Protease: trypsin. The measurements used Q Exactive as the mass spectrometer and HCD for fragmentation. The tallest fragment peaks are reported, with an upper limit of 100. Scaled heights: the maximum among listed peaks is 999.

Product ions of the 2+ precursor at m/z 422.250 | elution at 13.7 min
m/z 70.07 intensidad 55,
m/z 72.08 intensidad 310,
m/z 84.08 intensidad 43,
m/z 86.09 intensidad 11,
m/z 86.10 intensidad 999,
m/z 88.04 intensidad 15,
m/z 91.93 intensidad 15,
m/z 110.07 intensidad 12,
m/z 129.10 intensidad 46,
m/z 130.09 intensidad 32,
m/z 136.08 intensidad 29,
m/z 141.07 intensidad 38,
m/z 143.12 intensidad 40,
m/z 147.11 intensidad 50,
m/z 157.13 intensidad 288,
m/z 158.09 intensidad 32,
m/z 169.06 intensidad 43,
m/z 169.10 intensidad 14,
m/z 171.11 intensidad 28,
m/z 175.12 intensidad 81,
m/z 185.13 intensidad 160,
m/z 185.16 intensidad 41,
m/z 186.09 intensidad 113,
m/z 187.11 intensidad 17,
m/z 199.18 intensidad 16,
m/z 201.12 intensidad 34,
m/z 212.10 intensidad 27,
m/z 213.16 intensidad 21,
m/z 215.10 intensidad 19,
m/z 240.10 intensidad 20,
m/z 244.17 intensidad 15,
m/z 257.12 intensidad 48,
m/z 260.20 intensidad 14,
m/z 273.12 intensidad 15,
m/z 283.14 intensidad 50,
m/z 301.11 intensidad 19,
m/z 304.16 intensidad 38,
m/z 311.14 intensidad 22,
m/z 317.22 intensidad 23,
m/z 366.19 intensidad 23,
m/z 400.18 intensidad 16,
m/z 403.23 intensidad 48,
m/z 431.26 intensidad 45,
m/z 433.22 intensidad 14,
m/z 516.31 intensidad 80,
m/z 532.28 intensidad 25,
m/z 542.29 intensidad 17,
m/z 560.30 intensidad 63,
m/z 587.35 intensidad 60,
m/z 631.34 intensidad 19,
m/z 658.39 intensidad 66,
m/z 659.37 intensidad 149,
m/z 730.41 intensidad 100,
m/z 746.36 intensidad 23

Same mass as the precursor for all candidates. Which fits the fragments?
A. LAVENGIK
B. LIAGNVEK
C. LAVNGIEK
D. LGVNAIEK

Best fit: A
The counts of b and y ions that match are 8 for A, 2 for B, 5 for C and 3 for D.

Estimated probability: 99%
Peak annotations: 72.08: immonium V, 84.08: immonium K-17, 86.10: immonium L/I, 129.10: y1-18, 130.09: y1-17, 143.12: AV-28 internal, 147.11: y1, 157.13: a2, 171.11: AV internal, 185.13: b2, 260.20: y2, 301.11: ENG internal, 317.22: y3, 400.18: VENG internal, 431.26: y4, 542.29: y5-18, 560.30: y5, 659.37: y6, 730.41: y7